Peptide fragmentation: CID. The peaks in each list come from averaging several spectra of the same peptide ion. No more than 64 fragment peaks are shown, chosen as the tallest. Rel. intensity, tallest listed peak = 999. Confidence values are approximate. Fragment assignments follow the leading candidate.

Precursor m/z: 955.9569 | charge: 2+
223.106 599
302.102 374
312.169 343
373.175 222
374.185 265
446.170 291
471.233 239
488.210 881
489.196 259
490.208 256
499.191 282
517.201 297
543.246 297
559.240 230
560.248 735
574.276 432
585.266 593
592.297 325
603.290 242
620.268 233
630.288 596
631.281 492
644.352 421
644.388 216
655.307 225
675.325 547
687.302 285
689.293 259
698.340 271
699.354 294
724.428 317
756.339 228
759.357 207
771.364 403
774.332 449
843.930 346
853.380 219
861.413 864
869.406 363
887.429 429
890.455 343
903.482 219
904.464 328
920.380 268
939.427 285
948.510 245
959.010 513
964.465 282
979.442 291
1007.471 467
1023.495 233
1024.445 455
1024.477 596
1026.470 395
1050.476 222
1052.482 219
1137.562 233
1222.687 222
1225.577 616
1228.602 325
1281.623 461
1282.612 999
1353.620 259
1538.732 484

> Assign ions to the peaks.
312.17  y2+
585.27  y5+
698.34  y6+
861.41  y7+
1024.48  y8+
1137.56  y9+
1281.62  y11+
1538.73  y14+
373.18  b3+
488.21  b4+
559.24  b5+
630.29  b6+
687.30  b7+
774.33  b8+
887.43  b9+
1050.48  b10+
1007.47  y8-NH3+
756.34  b8-H2O+
869.41  b9-H2O+
631.28  b6+ iso1

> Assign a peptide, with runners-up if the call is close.
#1 C[Carbamidomethyl]VLDAAGSIYYLSADHR, 99%

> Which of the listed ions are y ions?
y2, y5, y6, y7, y8, y9, y11 and y14.